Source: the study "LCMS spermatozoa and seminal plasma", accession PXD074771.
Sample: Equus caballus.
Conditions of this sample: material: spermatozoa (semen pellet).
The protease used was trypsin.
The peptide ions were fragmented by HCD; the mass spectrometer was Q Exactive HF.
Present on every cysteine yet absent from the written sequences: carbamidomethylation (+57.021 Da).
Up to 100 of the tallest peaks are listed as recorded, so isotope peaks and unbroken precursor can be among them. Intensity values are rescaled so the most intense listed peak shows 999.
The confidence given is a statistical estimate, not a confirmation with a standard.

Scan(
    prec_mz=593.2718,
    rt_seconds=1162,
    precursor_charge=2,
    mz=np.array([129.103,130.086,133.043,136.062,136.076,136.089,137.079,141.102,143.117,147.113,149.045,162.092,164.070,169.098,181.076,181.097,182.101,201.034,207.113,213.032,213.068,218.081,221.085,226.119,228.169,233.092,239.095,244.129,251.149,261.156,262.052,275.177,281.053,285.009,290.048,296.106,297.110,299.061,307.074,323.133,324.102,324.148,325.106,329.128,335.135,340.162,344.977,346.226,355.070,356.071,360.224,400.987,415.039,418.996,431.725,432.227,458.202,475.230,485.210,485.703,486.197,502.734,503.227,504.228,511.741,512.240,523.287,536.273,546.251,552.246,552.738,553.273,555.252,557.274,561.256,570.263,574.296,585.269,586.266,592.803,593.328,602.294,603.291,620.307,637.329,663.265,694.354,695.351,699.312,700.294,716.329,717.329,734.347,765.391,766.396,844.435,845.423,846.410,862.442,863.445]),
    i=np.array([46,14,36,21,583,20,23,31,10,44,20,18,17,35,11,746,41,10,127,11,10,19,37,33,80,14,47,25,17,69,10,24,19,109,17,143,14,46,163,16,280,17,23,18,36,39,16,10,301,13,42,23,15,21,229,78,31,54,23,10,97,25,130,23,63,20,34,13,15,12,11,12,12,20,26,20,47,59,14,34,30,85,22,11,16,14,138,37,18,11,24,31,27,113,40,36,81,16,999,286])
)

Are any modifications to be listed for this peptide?
No modifications to list.

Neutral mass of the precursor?
Computed: 1184.529 Da. Method: (m/z − 1.00728) × 2.

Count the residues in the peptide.
The peptide is 10 residues long.

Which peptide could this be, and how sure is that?
YCPAGNYVNK
Certainty: 99%

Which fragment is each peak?
y1 (147.11); y2 (261.16); y3 (360.22); y4 (523.29); y5 (637.33); y6 (694.35); y7 (765.39); y8 (862.44); y8^2 (431.73); y9^2 (511.74); b2 (324.10); y1-18 (129.10); y1-17 (130.09); y2-17 (244.13); y5-17 (620.31); y8-17 (845.42); y9-17^2 (503.23); a2 (296.11); internal-PA-28 (141.10); internal-PA (169.10); internal-PAG (226.12); internal-CPA (329.13); internal-GNY (335.14); internal-PAGN (340.16); internal-PAGNYV (602.29); immonium C(cam) (133.04); immonium Y (136.08); immonium Y isotope (137.08); a2 isotope (297.11); b2 isotope (325.11); y8^2 isotope (432.23); y9^2 isotope (512.24); y6 isotope (695.35); y7 isotope (766.40); y8 isotope (863.45)

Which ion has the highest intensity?
m/z 862.442 = y8; the last 8 residues (PAGNYVNK), charge 1+.

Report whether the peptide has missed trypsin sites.
No missed cleavages.